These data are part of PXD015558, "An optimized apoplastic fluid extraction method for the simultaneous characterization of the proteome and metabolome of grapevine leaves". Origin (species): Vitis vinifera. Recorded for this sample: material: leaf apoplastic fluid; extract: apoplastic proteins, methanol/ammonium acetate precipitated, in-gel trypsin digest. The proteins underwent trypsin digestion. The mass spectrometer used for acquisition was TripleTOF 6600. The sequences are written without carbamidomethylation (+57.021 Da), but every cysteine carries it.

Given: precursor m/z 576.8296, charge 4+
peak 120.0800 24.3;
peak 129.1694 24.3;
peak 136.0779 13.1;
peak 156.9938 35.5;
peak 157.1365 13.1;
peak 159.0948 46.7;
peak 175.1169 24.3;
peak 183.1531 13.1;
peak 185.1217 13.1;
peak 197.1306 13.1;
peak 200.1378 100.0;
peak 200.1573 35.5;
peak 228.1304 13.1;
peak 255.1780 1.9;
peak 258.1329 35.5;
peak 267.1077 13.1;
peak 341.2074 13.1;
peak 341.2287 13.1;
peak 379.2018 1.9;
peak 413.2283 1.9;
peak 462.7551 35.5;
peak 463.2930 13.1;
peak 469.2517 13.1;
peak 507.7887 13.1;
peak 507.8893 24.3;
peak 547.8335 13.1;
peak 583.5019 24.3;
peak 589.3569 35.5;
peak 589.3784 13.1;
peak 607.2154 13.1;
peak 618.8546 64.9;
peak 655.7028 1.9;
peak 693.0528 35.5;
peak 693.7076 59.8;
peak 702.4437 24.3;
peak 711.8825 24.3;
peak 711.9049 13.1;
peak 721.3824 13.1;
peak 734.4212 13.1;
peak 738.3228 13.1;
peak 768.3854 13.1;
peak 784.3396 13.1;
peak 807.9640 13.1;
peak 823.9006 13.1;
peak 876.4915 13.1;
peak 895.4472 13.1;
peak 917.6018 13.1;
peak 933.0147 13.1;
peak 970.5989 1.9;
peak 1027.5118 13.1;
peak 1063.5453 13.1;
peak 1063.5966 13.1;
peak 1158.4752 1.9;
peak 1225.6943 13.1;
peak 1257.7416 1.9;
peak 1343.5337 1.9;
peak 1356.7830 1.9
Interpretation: NLLVLHEELGGDPSKISLLTR
Est. probability: 99%
PTMs: none
Elemental formula: C102H174N28O32
Precursor mass error: +1.9 ppm
Explained intensity: 30%
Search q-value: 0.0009
Ion assignments: {"175.1169": "y1", "200.1378": "a2", "228.1304": "b2", "341.2287": "b3", "589.3569": "y5", "693.0528": "y19(3+)", "702.4437": "y6", "734.4212": "y14-H2O(2+)", "807.9640": "y15(2+)", "876.4915": "y16(2+)", "917.6018": "y8", "933.0147": "y17(2+)", "1225.6943": "y12-H2O", "1356.7830": "y13"}